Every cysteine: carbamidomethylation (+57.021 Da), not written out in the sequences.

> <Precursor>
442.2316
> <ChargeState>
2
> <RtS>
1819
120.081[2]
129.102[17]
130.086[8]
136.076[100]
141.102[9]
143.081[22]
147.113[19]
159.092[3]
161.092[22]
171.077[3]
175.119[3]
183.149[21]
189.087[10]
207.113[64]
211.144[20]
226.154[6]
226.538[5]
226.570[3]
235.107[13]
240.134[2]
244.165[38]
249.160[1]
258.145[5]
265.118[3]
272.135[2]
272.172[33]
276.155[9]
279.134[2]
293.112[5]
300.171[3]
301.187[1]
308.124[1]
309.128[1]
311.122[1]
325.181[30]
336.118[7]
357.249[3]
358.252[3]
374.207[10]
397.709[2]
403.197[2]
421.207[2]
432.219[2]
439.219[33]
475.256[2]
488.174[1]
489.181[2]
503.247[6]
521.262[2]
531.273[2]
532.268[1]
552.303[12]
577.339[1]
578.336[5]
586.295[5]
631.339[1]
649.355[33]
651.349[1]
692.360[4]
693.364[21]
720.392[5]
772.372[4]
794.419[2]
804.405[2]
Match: YAPIYEK (prob. 50%); alternatively YAPLYEK (prob. 50%)
Leucine and isoleucine cannot be told apart here.
Annotation (top candidate):
y1 147.113
y2 276.155
y3 439.219
y4 552.303
y5 649.355
y5++ 325.181
y6 720.392
b2 235.107
y1-H2O 129.102
y1-NH3 130.086
y2-H2O 258.145
y3-H2O 421.207
y5-H2O 631.339
a2 207.113
int(PI-CO) 183.149
int(PI) 211.144
int(YE-CO) 265.118
int(YE) 293.112
int(PIY) 374.207
int(PIYE) 503.247
imm Y 136.076

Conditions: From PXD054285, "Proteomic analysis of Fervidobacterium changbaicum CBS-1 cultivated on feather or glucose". The biological material was derived from Fervidobacterium changbaicum. Experimental condition: strain: CBS-1; genome: CP026721. The proteins underwent trypsin digestion. Spectra from Orbitrap Exploris 480.